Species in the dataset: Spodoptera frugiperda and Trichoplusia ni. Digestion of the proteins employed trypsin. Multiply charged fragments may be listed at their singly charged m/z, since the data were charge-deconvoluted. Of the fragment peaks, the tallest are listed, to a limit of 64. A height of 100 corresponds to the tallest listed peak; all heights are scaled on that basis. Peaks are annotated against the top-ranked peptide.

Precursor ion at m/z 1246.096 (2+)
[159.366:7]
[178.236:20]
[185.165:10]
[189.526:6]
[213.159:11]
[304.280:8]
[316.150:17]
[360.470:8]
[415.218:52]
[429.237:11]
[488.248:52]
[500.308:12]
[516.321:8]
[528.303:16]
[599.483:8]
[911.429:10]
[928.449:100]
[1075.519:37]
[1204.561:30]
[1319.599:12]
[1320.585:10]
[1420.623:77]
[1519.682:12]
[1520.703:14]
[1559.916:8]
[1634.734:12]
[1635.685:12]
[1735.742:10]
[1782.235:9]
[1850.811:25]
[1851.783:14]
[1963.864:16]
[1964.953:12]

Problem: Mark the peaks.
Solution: y4 (488.248), y8 (928.449), y9 (1075.519), y10 (1204.561), y11 (1319.599), y12 (1420.623), y13 (1519.682), y14 (1634.734), y16 (1850.811), y17 (1963.864), b2 (213.159), b4 (415.218), b5 (528.303), y8-NH3 (911.429), a2 (185.165), a5 (500.308), internal ISD (316.150), internal ISDI (429.237)

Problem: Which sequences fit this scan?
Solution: {"VISDIIDTDVTDEFPNTQPTDR": "99%"}

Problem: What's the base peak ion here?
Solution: The peak at m/z 928.449 is assigned to y8, which represents the last 8 residues (PNTQPTDR), charge 1+.